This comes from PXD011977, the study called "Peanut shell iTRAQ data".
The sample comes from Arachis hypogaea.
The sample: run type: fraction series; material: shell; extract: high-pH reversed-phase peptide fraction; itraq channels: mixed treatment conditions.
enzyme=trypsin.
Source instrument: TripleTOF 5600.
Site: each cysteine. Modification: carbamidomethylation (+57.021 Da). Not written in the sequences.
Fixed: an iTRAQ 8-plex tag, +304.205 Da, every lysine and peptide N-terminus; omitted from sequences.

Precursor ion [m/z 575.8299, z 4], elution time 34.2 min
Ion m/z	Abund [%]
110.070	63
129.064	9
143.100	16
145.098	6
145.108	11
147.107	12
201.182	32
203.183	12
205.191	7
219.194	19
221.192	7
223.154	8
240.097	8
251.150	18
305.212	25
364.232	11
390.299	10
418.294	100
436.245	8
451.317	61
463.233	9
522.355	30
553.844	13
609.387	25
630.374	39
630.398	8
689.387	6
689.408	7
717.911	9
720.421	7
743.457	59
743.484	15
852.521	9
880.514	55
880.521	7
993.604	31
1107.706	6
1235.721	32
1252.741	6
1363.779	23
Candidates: {"IPDLHLLEQAEQSAK": "99%"}
Modified residues: only the fixed ones
Elemental formula: C88[13C]14H170N26[15N]2O31
Calculated monoisotopic mass: 2299.2997 Da
Matched intensity: 69%
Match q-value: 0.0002
Neutral mass: 2299.290 Da
Marked peaks: 110.070 is imm. H | 223.154 is LH-CO internal | 251.150 is LH internal | 305.212 is intact tag | 364.232 is LHL internal | 390.299 is a1 | 418.294 is b1 | 451.317 is y1 | 522.355 is y2 | 553.844 is b7^2 | 609.387 is y3 | 630.374 is b3 | 717.911 is b10^2 | 720.421 is y4-NH3 | 743.457 is b4 | 852.521 is a5 | 880.521 is b5 | 993.604 is b6 | 1235.721 is b8 | 1363.779 is b9